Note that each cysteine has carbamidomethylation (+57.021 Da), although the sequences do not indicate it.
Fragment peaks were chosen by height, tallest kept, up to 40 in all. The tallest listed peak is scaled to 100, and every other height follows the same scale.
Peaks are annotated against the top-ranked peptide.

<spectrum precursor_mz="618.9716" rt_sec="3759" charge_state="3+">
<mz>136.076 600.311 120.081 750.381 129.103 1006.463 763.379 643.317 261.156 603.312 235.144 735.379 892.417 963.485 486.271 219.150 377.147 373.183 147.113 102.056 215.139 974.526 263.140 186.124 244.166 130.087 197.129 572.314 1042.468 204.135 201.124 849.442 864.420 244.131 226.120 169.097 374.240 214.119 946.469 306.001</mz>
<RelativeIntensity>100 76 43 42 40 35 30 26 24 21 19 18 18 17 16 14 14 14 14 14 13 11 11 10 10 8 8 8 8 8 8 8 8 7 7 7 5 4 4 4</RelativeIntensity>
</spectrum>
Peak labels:
136.08 → immonium Y
600.31 → b5
120.08 → immonium F
750.38 → y6
129.10 → y1-H2O
1006.46 → b8
763.38 → b6
261.16 → y2
603.31 → y5
735.38 → a6
892.42 → b7
963.49 → y8
486.27 → b4
377.15 → int. FND
373.18 → b3
147.11 → y1
102.06 → immonium E
186.12 → int. NV-CO
130.09 → y1-NH3
572.31 → a5
201.12 → int. SI
849.44 → y7
864.42 → a7
244.13 → y2-NH3
374.24 → y3
214.12 → int. NV
946.47 → y8-NH3
Candidate: RESINYENVFNDINK (99%)
PTMs: none | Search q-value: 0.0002 | Source protein: Cobalt-precorrin-6A reductase (cbiJ, Q180S1) | Position in protein: 230-244 | Protein's organism: Clostridioides difficile | Precursor neutral mass: 1853.893 Da

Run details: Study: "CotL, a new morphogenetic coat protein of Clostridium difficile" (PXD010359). Species of origin: Clostridioides difficile 630. Sample details: strain: 630; material: spores; extract: total spore proteins, urea 8 M. Cleaved with trypsin. Tandem mass spectra were obtained on Q Exactive HF by means of HCD fragmentation.